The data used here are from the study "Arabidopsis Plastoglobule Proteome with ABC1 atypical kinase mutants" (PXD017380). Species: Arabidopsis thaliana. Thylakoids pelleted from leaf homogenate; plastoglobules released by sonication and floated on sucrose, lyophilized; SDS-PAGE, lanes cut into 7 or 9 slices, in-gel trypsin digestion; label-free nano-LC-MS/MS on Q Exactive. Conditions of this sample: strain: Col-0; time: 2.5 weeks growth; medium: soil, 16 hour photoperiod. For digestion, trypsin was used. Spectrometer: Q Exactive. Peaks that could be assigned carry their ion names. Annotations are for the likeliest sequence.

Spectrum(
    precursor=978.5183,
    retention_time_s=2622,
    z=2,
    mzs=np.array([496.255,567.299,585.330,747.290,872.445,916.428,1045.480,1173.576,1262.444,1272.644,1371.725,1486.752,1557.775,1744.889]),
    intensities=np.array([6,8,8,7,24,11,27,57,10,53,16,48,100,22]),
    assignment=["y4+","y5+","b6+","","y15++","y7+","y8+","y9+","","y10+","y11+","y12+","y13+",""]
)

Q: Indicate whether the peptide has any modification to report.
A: Nope.

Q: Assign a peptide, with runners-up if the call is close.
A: LVSVADVVKEYWATYGR, very high

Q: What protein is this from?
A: Phosphoglucomutase, chloroplastic (PGMP, Q9SCY0), residues 472 to 488; the same sequence is also encoded elsewhere (other genes: 2).